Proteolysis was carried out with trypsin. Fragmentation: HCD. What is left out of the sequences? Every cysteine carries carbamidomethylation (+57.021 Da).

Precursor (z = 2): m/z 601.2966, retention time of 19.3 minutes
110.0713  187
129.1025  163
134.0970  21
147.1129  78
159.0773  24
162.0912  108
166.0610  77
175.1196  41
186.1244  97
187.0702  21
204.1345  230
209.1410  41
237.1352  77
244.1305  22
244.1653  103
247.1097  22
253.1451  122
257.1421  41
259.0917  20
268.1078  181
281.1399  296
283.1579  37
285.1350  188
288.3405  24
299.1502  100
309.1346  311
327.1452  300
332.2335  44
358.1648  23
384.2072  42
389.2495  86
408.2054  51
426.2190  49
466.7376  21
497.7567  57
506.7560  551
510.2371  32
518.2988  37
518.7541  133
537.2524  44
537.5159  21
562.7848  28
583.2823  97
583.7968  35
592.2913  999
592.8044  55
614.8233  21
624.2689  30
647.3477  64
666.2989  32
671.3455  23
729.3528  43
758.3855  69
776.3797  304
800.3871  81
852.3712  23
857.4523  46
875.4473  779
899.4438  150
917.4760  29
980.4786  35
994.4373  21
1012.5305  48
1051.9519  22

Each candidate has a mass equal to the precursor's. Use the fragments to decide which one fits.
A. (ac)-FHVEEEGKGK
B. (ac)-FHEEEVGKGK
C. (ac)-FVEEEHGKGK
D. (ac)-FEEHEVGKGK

(ac)-FHVEEEGKGK, labeled A.

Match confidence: secure, 99%
What each peak is:
110.0713	imm H
129.1025	y1-H2O
147.1129	y1
159.0773	int(EG-CO)
162.0912	a1
186.1244	y2-H2O
187.0702	int(EG)
204.1345	y2
209.1410	int(HV-CO)
237.1352	int(HV)
259.0917	int(EE)
299.1502	a2
309.1346	b2-H2O
327.1452	b2
332.2335	y3
389.2495	y4
408.2054	b3-H2O
426.2190	b3
497.7567	y9-H2O 2+
506.7560	y9 2+
518.2988	y5
537.2524	b4-H2O
592.2913	prec-H2O 2+
666.2989	b5-H2O
776.3797	y7
875.4473	y8